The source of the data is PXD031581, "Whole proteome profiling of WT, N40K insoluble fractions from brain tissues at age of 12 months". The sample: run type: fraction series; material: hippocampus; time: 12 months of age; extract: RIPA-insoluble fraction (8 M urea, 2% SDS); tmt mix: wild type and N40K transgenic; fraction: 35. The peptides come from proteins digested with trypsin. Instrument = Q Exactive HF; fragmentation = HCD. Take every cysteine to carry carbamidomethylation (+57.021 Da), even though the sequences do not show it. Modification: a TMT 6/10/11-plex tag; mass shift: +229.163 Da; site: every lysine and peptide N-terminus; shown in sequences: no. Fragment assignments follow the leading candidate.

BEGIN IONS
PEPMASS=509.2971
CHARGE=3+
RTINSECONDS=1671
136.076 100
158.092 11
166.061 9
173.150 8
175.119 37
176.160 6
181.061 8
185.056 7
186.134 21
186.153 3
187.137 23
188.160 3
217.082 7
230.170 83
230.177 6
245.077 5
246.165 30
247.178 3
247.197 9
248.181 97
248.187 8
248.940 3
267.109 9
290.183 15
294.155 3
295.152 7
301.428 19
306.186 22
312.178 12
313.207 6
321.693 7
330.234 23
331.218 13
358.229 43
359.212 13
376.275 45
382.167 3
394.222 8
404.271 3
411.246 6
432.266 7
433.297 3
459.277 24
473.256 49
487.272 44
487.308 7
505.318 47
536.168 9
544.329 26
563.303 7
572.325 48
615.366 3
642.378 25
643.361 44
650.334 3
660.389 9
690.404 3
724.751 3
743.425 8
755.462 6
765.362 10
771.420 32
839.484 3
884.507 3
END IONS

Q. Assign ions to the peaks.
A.
230.170 → intact tag
321.693 → y3++
331.218 → a1
359.212 → b1
376.275 → y1
473.256 → b2
487.308 → y2-H2O
505.318 → y2
544.329 → a3
572.325 → b3
615.366 → a4
642.378 → y3
643.361 → b4
743.425 → a5
755.462 → y4
771.420 → b5
884.507 → b6

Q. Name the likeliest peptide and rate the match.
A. ENVAQLHEK
Probability correct: 99%

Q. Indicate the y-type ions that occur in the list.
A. y1, y2, y3 and y4.

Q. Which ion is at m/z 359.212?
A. m/z 359.212 is identified as b1, representing the first residue (E), charge 1+.